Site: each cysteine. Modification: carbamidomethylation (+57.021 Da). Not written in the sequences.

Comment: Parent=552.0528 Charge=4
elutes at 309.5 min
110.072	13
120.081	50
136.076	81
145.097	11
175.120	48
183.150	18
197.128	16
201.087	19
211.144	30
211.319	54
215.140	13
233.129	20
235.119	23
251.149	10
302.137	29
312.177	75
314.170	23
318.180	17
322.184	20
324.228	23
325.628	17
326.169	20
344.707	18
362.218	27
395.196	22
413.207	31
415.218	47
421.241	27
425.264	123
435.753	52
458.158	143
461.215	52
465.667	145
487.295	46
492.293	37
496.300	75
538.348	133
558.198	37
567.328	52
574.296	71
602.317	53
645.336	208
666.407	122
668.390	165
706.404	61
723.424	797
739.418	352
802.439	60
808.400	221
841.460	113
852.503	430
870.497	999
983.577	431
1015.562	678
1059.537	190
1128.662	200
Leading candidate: YPPHELALTAELFGQLIHR [99%]
Mods: none
Elemental formula: C103H157N27O27
Monoisotopic mass: 2204.1742 Da
Error: +3.6 ppm
Explained intensity: 56%
Bonds covered: 9 of 18
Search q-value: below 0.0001
Precursor neutral mass: 2204.182 Da
Annotation: immonium H 110.072 | immonium F 120.081 | immonium Y 136.076 | y1 175.120 | internal LT-H2O 197.128 | internal AE 201.087 | internal LT 215.140 | a2 233.129 | internal PH 235.119 | internal IH 251.149 | internal TAE 302.137 | y2 312.177 | internal ELA 314.170 | internal LFG 318.180 | y6++ 362.218 | internal LTAE 415.218 | y3 425.264 | y7++ 435.753 | internal PPHE 461.215 | y8++ 492.293 | y4 538.348 | internal PPHEL 574.296 | internal PPHELA 645.336 | y5 666.407 | y6-NH3 706.404 | y6 723.424 | b7 808.400 | y7 870.497 | y8 983.577

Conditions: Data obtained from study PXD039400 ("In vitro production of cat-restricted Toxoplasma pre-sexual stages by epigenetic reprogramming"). The study's record names Homo sapiens and Toxoplasma gondii RH. Sample details: strain: RH AP2XII-1 mAID / AP2XI-2 mAID; material: infected human foreskin fibroblast cells; genotype: AP2XII-1 and AP2XI-2 conditional double knockdown (auxin-inducible degron); treatment: indole-3-acetic acid (AP2 depletion); time: 48 h; medium: DMEM with 10% fetal bovine serum. Peptides were generated by digestion with trypsin. Instrument used: Q Exactive HF.